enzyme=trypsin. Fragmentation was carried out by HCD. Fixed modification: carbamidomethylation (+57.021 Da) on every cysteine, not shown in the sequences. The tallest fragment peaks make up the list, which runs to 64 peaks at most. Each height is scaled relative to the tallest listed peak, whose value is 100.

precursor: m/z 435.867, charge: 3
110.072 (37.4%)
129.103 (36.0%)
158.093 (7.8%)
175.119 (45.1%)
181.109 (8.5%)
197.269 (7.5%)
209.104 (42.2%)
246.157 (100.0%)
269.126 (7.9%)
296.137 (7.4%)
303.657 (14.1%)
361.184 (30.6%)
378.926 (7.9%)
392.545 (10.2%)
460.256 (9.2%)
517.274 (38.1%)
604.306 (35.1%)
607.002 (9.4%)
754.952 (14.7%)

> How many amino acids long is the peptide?
A total of 13 residues.

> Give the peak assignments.
y1 = 175.119; y2 = 246.157; y3 = 361.184; y4 = 460.256; y5 = 517.274; y6 = 604.306; b2 = 209.104; b3 = 296.137; y1-NH3 = 158.093; a2 = 181.109; immonium H = 110.072

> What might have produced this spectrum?
AHSTM[Oxidation]TGSGVDAR - very high, 99%

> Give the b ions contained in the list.
b2 and b3.

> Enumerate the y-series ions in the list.
y1, y2, y3, y4, y5 and y6.

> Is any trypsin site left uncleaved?
No, none.